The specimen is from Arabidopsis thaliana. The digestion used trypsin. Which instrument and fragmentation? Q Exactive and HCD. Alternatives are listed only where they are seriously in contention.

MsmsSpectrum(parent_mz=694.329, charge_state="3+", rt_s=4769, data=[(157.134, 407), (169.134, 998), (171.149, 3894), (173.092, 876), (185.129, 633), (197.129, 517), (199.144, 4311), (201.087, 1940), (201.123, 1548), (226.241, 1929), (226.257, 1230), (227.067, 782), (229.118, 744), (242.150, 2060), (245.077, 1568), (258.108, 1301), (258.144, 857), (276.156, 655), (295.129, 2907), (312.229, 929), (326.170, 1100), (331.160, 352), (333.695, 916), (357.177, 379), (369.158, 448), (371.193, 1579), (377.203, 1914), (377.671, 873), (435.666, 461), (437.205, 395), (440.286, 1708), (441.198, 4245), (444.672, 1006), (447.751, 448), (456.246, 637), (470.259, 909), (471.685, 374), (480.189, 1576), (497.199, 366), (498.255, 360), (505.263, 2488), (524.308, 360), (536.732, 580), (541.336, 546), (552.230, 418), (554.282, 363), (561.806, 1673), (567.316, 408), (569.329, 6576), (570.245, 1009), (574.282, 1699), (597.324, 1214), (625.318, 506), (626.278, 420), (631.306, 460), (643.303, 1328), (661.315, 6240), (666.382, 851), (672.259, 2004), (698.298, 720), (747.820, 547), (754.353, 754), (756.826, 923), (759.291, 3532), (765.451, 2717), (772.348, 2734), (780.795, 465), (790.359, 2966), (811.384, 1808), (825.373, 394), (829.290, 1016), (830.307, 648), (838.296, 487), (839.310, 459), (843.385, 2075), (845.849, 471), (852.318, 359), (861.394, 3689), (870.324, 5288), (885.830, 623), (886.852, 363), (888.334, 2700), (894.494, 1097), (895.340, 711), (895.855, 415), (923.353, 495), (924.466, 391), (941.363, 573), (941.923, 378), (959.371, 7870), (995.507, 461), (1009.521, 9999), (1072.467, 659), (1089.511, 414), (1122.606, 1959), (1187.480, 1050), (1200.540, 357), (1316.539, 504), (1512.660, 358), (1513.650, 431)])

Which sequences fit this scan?
VVIQEPVEDLAESS[Phospho]QTEK
How sure: confident, 98%

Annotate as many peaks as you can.
157.13,int. LA-CO
169.13,int. PV-CO
171.15,a(2)
173.09,int. AE-CO
185.13,int. LA
197.13,int. PV
199.14,b(2)
201.09,int. AE
201.12,int. VE-CO
227.07,int. ED-H2O
229.12,int. VE
242.15,int. IQ
245.08,int. ED
258.11,int. QE
258.14,y(2)-H2O
276.16,y(2)
312.23,b(3)
326.17,int. EPV
331.16,y(6)-H3PO4²⁺
371.19,int. IQE
377.20,y(3)
435.67,y(7)-H2O²⁺
440.29,b(4)
441.20,int. PVED
444.67,y(7)²⁺
470.26,int. VIQE
480.19,y(8)²⁺
505.26,y(4)
536.73,y(9)²⁺
541.34,a(5)
554.28,int. PVEDL
569.33,b(5)
574.28,y(5)-H3PO4
625.32,int. PVEDLA
661.32,y(6)-H3PO4
666.38,b(6)
672.26,y(5)
747.82,y(13)-H2O²⁺
756.83,y(13)²⁺
759.29,y(6)
765.45,b(7)
790.36,y(7)-H3PO4
861.39,y(8)-H3PO4
870.32,y(7)-H2O
888.33,y(7)
894.49,b(8)
941.36,y(8)-H2O
941.92,y(16)²⁺
959.37,y(8)
1009.52,b(9)
1089.51,y(10)-H3PO4
1122.61,b(10)
1187.48,y(10)
1512.66,y(13)
1513.65,y(13) 13C

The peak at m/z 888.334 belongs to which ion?
The annotation at m/z 888.334 is y(7), which stands for the last 7 residues (ESSQTEK), charge 1+.

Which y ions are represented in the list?
y2, y3, y4, y5, y6, y7, y8, y9, y10, y13 and y16.

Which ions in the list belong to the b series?
b2, b3, b4, b5, b6, b7, b8, b9 and b10.

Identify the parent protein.
Eukaryotic translation initiation factor 2 subunit beta (EIF2B, Q41969), residues 29 to 46; it is shared, with other genes numbering 1.